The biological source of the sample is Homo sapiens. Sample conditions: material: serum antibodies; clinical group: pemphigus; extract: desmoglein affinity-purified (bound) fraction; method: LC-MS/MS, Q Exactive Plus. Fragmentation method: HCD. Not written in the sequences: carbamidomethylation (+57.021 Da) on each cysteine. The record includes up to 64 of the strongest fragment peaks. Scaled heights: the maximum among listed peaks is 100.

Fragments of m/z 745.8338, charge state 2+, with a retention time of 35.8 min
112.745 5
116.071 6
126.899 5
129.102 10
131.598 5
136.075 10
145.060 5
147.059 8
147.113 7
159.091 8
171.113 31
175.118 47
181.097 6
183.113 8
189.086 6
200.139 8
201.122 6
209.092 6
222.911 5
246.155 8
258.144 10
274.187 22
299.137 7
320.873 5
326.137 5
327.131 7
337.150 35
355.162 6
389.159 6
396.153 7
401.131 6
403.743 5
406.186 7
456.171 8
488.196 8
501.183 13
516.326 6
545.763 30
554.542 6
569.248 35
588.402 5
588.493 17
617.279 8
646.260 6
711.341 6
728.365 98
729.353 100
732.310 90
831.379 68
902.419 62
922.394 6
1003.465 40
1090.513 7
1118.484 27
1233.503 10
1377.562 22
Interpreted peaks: y1 +R = 175.118 | y2 +A = 246.155 | y3 +C = 406.186 | y4 +Y = 569.248 | y5 +Y = 732.310 | y6 +V = 831.379 | y7 +A = 902.419 | y8 +T = 1003.465 | y9 +D = 1118.484 | y3-17 = 389.159 | immonium Y = 136.075
Proposed peptide: RSEDTAVYYCAR, probability 0.90
Mods: only the fixed ones | Monoisotopic mass: 1489.6620 Da | Precursor error: -6.0 ppm | Share of listed intensity explained: 40% | Bond coverage: 9 of 11 | Neutral mass: 1489.653 Da | Order taken from the database: R1-E3